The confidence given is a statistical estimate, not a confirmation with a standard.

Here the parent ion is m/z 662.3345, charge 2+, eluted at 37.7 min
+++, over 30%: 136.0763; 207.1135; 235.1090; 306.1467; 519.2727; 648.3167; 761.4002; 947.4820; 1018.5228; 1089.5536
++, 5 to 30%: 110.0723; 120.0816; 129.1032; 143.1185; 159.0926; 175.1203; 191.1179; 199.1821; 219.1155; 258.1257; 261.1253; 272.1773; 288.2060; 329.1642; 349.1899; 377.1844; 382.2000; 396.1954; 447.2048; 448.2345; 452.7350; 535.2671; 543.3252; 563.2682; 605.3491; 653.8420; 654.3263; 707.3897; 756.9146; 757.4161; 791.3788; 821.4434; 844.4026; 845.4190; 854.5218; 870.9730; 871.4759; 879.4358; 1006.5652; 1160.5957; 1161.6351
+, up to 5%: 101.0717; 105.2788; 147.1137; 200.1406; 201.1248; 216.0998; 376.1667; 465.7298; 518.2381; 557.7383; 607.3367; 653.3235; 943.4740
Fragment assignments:
m/z 175.1203: y1 +R
m/z 448.2345: y4 +AMA
m/z 519.2727: y5 +A
m/z 648.3167: y6 +E
m/z 761.4002: y7 +I
m/z 947.4820: y8 +W
m/z 1018.5228: y9 +A
m/z 1089.5536: y10 +A
m/z 1160.5957: y11 +A
m/z 235.1090: b2 +YA
m/z 306.1467: b3 +A
m/z 377.1844: b4 +A
m/z 563.2682: b5 +W
m/z 465.7298: y8-NH3++
m/z 207.1135: a2
m/z 349.1899: a4
m/z 535.2671: a5
m/z 653.3235: precursor-H2O++
m/z 258.1257: int. AW
m/z 329.1642: int. AAW
m/z 136.0763: immonium Y
m/z 159.0926: immonium W
Possible peptides: {"YAAAWIEAAMAR": "very strong"}
Molecular formula: C60H90N16O16S; Bonds covered: 9 of 11; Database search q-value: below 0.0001; Order not shown by the fragments: A9-A11

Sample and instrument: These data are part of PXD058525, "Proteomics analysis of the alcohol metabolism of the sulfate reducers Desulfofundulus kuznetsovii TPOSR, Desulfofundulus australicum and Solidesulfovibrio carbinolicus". The sample: material: cells; genotype: wild type; treatment: electron donor: methanol; dose: 20 mM; medium: sulfate basal medium with cobalt and vitamin B12; time: mid-exponential phase. The digesting enzyme was trypsin. Instrument and fragmentation method: Orbitrap Exploris 480, HCD.